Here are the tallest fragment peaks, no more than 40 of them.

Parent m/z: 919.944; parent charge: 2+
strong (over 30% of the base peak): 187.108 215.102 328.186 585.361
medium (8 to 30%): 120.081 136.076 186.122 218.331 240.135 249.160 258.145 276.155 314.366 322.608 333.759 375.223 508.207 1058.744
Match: DVLYFNDNDGTPLVEK
Reliability: high, 90%
Modifications: none
Chemical formula: C82H123N19O29
Monoisotopic mass: 1837.8734 Da
Bonds covered: 5 of 15
Protein's organism: Aspergillus fumigatus
Measured neutral mass: 1837.873 Da
Residues whose order the peaks leave open: D1-V2, Y4-T11, P12-L13, E15-K16
Marked peaks:
- Imm-F, 120.081
- Imm-Y, 136.076
- a2, 187.108
- b2, 215.102
- y2-H2O, 258.145
- y2, 276.155
- b3, 328.186
- y3, 375.223
- y5, 585.361

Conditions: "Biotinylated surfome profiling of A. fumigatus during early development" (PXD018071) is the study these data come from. The sample analysed here came from Aspergillus fumigatus CEA10. Sample conditions: strain: CEA10; extract: SDS buffer extract. The digest was prepared with trypsin. Acquisition was done on Q Exactive HF.